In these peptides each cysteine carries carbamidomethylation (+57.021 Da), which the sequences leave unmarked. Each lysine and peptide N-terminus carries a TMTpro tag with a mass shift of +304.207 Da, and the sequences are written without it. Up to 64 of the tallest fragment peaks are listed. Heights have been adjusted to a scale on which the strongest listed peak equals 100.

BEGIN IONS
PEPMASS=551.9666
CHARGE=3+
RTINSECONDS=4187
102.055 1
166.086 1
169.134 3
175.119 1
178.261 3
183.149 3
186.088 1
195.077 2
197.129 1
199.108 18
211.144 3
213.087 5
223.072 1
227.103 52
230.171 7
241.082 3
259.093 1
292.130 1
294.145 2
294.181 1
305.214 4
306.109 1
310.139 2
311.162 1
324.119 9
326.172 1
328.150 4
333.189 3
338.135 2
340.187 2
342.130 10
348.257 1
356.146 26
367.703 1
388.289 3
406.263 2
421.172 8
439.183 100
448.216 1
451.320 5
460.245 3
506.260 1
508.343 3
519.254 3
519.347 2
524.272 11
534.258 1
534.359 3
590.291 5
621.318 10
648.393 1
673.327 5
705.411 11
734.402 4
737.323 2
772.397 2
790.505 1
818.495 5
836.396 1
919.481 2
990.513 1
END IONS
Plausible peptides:
* TIEGIVM(+15.99)AADSAR, probable
Modifications: oxidation on M7; Chemical formula: C63[13C]7H121N17[15N]2O24S; Theoretical neutral mass: 1652.8728 Da; Error: +3.1 ppm; Protein match: Sarcalumenin (Srl, Q7TQ48); Position in protein: 144-156; Organism: Mus musculus; Neutral mass: 1652.878 Da
Peak annotations: E immonium 102.055, y1 175.119, intact tag 305.214, y3 333.189, b1 406.263, y4 448.216, y5 519.254, b2 519.347, y6 590.291, b3 648.393, y7-CH4SO 673.327, b4 705.411, y7 737.323, y8-CH4SO 772.397, a5 790.505, b5 818.495, y8 836.396

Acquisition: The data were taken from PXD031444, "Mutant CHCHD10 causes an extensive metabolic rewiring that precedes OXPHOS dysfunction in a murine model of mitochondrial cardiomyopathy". Sample origin: Mus musculus. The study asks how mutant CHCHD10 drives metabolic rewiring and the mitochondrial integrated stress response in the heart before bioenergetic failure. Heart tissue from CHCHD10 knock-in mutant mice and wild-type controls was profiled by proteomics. The sample: material: heart. Proteolysis: trypsin. MS instrument: Orbitrap Fusion Lumos | fragmentation: HCD.